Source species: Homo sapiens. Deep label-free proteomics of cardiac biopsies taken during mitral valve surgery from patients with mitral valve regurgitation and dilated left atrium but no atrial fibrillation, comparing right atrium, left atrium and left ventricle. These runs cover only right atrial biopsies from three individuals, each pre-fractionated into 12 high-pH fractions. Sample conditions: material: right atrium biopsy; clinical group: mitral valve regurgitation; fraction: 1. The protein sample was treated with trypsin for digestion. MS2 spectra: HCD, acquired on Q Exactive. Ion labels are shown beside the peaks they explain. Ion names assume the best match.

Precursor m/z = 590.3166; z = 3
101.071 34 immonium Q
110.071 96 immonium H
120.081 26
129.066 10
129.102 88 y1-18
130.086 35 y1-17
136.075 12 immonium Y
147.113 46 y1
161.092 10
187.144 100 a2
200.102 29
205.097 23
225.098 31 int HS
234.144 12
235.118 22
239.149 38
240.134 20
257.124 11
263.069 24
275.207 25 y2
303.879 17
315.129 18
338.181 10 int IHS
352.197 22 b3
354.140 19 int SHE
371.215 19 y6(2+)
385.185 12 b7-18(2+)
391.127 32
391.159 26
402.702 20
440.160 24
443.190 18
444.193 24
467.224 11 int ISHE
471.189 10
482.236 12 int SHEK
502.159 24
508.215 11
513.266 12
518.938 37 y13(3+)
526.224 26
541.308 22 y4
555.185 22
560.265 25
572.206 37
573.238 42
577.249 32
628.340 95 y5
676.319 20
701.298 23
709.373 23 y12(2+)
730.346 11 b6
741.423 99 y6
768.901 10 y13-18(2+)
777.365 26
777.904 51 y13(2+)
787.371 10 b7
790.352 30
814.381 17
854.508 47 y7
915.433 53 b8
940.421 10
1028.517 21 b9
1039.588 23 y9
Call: TIHSYQGQIISHEKK
How sure: 0.99
Modifications: none | Elemental formula: C78H125N23O24 | Error: +0.7 ppm | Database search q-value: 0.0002 | Neutral mass: 1767.928 Da